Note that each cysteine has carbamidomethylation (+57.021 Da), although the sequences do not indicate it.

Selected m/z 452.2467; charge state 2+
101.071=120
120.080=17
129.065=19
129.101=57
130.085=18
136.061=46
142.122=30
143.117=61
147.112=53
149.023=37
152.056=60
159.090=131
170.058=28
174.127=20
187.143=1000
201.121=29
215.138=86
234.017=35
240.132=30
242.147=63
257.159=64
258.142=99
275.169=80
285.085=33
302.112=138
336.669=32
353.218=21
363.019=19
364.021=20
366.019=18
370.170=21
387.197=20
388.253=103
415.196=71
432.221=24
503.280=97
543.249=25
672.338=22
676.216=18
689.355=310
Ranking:
#1 TLWDIQK (prob. 99%)
Chemical formula: C42H66N10O12
Error: -8.1 ppm
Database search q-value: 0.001
From protein: L-lactate dehydrogenase A-like 6B (LDHAL6B, Q3T056)
Location: 371-377
Observed mass: 902.479 Da
Order not shown by the fragments: T1-L2
Labelled peaks: 101.071 imm(Q), 129.101 y1-H2O, 130.085 y1-NH3, 147.112 y1, 159.090 imm(W), 187.143 a2, 215.138 b2, 242.147 int. IQ, 257.159 y2-H2O, 258.142 y2-NH3, 275.169 y2, 302.112 int. WD, 336.669 y5-NH3(2+), 388.253 y3, 415.196 int. LWD, 503.280 y4, 543.249 int. WDIQ, 672.338 y5-NH3, 689.355 y5

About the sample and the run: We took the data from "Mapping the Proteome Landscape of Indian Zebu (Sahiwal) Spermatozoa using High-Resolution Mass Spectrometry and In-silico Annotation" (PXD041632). This sample is of Bos taurus origin. Sample conditions: strain: Sahiwal; material: spermatozoa. Cleavage enzyme: trypsin. Spectrometer: maXis.